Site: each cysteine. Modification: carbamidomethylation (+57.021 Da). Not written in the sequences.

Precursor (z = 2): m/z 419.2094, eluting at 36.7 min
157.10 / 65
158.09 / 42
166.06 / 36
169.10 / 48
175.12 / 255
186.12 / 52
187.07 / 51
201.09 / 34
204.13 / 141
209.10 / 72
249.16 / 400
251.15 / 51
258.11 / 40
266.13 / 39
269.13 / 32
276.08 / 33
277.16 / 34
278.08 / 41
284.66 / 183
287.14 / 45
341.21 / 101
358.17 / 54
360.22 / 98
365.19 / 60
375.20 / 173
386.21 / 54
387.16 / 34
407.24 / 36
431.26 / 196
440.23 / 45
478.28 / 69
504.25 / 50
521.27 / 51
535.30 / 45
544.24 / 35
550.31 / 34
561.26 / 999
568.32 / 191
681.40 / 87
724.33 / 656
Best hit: IYGEAER - 99%
Chemical formula: C36H56N10O13; Theoretical neutral mass: 836.4028 Da; Precursor mass error: +1.7 ppm; Backbone bonds with an ion: 5 of 6; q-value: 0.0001; Neutral mass: 836.404 Da
Annotation:
* 158.09 = y1-NH3
* 175.12 = y1
* 187.07 = internal GE
* 201.09 = internal EA
* 249.16 = a2
* 258.11 = internal GEA
* 277.16 = b2
* 287.14 = y2-NH3
* 358.17 = y3-NH3
* 375.20 = y3
* 504.25 = y4
* 544.24 = y5-NH3
* 561.26 = y5
* 724.33 = y6

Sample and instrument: Species in the dataset: Alteromonas macleodii and Ruegeria pomeroyi DSS-3. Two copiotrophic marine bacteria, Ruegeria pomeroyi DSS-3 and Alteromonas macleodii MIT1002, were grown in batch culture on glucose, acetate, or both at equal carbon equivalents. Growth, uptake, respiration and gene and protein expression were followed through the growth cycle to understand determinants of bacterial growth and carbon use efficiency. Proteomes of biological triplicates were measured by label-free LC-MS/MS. Sample conditions: strain: DSS-3; material: cells; medium: acetate. Digested with trypsin. MS/MS acquired on Orbitrap Fusion.